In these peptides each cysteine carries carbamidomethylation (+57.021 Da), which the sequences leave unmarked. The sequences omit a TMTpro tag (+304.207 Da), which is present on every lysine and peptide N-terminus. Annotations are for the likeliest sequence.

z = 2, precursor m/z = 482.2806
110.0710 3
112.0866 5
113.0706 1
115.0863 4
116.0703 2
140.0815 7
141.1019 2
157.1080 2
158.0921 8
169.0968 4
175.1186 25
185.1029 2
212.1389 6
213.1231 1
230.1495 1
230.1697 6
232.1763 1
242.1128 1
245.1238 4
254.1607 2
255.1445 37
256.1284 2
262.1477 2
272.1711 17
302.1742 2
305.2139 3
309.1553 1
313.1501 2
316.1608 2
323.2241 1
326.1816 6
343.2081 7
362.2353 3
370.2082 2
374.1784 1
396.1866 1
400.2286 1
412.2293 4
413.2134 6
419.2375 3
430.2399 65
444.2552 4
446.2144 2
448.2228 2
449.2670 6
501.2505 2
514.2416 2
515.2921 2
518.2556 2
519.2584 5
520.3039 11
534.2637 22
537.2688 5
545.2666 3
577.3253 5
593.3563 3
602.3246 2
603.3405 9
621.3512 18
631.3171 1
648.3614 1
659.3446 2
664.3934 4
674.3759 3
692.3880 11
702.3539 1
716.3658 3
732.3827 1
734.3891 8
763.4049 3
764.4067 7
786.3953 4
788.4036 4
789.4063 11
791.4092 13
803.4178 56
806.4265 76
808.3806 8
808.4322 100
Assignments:
175.12	y1 +R
272.17	y2 +P
343.21	y3 +A
444.26	y4 +T
515.29	y5 +A
602.32	y6 +S
362.24	b1 +G
449.27	b2 +S
520.30	b3 +A
621.35	b4 +T
692.39	b5 +A
157.11	y1-H2O
158.09	y1-NH3
254.16	y2-H2O
255.14	y2-NH3
326.18	y3-NH3
603.34	b4-H2O
674.38	b5-H2O
593.36	a4
664.39	a5
112.09	imm. R-NH3
305.21	intact tag
Possible sequences:
1. GSATAPR (prob. 0.99)
Elemental formula: C34[13C]7H71N11[15N]2O13
Mass error: -0.3 ppm
Intensity explained: 28%
Backbone bonds with an ion: 6 of 6
From protein: Transcriptional repressor p66 alpha (Gatad2a, Q8CHY6)
Residues: 530-536
Taxon: Mus musculus
Measured neutral mass: 962.547 Da
Order not shown by the fragments: none

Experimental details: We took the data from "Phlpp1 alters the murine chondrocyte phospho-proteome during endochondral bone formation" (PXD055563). The sample under study is from Mus musculus. The sample: material: chondrocytes; extract: total protein (unenriched); fraction: 06. Peptides were produced with trypsin as the protease. The data come from Orbitrap Fusion Lumos.